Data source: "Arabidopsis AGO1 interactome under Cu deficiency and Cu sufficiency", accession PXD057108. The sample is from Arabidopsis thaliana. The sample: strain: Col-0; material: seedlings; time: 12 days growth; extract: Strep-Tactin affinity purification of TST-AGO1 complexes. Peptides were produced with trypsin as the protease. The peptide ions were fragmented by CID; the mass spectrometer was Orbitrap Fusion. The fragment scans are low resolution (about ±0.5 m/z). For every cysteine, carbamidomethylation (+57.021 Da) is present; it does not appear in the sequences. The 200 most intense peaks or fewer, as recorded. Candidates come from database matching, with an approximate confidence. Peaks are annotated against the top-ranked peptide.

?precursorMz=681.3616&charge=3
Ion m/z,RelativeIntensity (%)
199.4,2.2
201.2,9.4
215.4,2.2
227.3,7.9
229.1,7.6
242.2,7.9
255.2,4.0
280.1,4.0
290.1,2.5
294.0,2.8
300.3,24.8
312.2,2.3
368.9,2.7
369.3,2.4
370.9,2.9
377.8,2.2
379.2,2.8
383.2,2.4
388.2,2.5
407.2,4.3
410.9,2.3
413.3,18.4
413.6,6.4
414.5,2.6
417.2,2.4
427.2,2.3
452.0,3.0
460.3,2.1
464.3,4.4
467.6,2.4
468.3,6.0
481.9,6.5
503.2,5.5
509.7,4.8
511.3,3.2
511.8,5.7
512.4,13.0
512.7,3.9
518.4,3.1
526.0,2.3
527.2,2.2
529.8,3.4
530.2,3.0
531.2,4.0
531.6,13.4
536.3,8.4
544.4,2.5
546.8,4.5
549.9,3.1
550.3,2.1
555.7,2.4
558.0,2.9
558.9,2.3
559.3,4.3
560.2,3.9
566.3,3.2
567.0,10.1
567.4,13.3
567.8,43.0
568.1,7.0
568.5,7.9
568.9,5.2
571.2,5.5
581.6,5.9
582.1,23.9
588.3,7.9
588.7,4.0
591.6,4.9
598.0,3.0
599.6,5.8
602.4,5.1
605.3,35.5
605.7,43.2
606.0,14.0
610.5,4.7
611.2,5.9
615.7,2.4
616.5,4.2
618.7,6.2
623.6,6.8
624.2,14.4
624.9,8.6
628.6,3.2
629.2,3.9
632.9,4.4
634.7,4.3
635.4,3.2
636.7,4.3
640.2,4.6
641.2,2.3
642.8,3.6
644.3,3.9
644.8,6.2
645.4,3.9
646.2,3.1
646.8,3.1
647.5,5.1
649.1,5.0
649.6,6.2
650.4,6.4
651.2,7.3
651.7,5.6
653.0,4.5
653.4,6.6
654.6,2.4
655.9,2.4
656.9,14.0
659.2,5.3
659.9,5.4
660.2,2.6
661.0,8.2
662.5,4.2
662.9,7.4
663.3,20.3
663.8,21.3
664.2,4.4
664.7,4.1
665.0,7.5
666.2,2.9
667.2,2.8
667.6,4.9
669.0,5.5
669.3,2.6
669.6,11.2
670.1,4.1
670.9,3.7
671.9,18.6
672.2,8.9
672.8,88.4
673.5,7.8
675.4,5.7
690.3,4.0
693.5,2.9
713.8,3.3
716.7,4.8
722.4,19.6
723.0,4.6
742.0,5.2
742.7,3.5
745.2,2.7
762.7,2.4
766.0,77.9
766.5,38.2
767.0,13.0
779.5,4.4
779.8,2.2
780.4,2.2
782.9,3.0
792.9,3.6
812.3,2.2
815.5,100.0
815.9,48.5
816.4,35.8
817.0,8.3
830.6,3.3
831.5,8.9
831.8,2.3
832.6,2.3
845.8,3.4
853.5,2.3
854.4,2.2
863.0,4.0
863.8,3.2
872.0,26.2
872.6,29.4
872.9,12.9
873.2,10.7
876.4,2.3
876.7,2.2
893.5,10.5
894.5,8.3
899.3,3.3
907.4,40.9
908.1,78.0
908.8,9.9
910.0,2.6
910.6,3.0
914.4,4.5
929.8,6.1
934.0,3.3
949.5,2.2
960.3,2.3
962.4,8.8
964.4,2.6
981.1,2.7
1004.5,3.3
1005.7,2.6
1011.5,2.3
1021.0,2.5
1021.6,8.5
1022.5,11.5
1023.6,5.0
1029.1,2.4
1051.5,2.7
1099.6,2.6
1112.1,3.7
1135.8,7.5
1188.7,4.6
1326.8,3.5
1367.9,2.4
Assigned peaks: 588.3 -> y6, 831.5 -> y8, 962.4 -> y9, 531.6 -> y10²⁺, 567.0 -> y11²⁺, 722.4 -> y14²⁺, 766.0 -> y15²⁺, 815.5 -> y16²⁺, 907.4 -> y18²⁺, 605.7 -> y18³⁺, 229.1 -> b2, 413.3 -> b4, 512.4 -> b5, 663.8 -> b13²⁺, 300.3 -> b3 or b6²⁺
Hits:
* DIALVSSHSAVMDKSTVGPK 99%
Modifications: none | Formula: C87H148N24O30S | Share of listed intensity explained: 24% | Bond coverage: 10 of 19 | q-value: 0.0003 | Precursor neutral mass: 2041.063 Da | Order taken from the database: D1-I2, A3-L4, S7-S9, S15-K20